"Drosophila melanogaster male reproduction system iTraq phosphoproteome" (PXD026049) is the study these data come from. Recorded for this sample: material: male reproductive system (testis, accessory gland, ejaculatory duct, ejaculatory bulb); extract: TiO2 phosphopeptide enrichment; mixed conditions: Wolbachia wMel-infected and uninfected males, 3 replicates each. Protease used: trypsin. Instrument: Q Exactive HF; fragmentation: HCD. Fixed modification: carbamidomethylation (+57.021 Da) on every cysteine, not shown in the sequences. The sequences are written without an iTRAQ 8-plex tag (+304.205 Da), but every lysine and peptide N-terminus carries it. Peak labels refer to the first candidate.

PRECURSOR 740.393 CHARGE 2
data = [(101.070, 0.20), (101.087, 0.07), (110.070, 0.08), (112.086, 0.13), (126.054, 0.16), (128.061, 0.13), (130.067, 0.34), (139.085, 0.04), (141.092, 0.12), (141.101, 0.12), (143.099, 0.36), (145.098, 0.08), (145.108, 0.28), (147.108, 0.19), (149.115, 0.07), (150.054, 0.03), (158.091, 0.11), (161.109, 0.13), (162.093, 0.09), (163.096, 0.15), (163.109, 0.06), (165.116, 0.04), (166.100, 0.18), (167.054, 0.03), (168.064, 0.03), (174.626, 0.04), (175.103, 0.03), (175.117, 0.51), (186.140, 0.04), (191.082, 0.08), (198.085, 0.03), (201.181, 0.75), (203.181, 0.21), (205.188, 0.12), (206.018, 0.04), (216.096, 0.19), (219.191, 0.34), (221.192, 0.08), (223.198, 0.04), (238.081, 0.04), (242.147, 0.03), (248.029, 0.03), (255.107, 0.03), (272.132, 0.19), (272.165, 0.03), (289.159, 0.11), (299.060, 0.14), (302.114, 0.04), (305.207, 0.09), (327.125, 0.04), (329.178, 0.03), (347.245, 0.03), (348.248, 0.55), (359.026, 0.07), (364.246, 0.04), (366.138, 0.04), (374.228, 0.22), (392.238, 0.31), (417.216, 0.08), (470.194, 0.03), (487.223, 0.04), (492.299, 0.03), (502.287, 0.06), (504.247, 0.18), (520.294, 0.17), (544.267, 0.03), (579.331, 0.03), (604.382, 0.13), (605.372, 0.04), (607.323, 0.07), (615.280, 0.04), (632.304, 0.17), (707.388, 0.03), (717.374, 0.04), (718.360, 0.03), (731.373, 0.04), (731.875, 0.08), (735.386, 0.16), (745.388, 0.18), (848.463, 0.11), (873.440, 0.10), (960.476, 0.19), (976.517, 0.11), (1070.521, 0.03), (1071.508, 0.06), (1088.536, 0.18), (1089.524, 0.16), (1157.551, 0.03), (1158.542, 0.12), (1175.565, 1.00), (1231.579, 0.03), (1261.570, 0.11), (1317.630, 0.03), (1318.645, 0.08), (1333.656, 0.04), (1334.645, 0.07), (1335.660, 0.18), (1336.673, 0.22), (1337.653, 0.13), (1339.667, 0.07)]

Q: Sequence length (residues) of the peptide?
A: 10 residues in total.

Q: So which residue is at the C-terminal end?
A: Arginine, i.e. R.

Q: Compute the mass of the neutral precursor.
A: M = (m/z − 1.00728) × 2 = 1478.771 Da.

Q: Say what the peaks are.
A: {"175.12": "y1 +R", "289.16": "y2 +N", "417.22": "y3 +Q", "504.25": "y4 +S", "632.30": "y5 +Q", "745.39": "y6 +L", "873.44": "y7 +Q", "960.48": "y8 +S", "1088.54": "y9 +Q", "392.24": "b1 +S", "520.29": "b2 +Q", "607.32": "b3 +S", "735.39": "b4 +Q", "848.46": "b5 +L", "976.52": "b6 +Q", "158.09": "y1-NH3", "272.13": "y2-NH3", "487.22": "y4-NH3", "615.28": "y5-NH3", "1070.52": "y9-H2O", "1071.51": "y9-NH3", "502.29": "b2-H2O", "717.37": "b4-H2O", "718.36": "b4-NH3", "364.25": "a1", "492.30": "a2", "579.33": "a3", "707.39": "a4", "731.88": "prec-NH3²⁺", "329.18": "internal SQL", "101.07": "immonium Q", "112.09": "immonium R-NH3", "305.21": "cleaved tag"}

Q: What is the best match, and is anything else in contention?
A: SQSQLQSQNR (prob. 0.99)